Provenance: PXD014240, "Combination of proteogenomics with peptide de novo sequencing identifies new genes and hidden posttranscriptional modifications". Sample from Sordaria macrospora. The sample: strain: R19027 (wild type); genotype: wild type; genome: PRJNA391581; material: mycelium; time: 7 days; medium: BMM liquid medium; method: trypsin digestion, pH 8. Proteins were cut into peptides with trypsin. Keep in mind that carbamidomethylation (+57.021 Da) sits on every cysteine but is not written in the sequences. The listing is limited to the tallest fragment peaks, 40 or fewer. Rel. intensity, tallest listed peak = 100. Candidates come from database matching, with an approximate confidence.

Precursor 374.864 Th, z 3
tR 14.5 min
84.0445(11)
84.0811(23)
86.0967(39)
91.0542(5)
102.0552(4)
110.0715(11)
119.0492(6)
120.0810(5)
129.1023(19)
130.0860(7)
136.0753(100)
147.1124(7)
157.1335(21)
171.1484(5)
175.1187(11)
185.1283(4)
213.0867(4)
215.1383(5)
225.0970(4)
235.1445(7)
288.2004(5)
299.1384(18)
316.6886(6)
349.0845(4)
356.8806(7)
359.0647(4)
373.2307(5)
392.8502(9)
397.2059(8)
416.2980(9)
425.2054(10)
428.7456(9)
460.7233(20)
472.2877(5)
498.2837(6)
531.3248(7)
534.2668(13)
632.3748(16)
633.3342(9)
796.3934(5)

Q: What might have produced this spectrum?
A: {"M[Oxidation]TEITDKLR": 0.90}

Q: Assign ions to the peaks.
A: 86.0967 (immonium L/I), 84.0811 (immonium K-NH3), 632.3748 (y5+), 175.1187 (y1+), 84.0445 (immonium E-H2O), 428.7456 (y7-H2O++), 416.2980 (y3+), 531.3248 (y4+), 316.6886 (y5++), 288.2004 (y2+), 373.2307 (y6++), 102.0552 (immonium E)
Probable co-eluting peptide: YYYVHSYK, 3+, precursor 374.85. Ions: 147.1124 (y1+), 397.2059 (y3+), 534.2668 (y4+), 633.3342 (y5+), 796.3934 (y6+)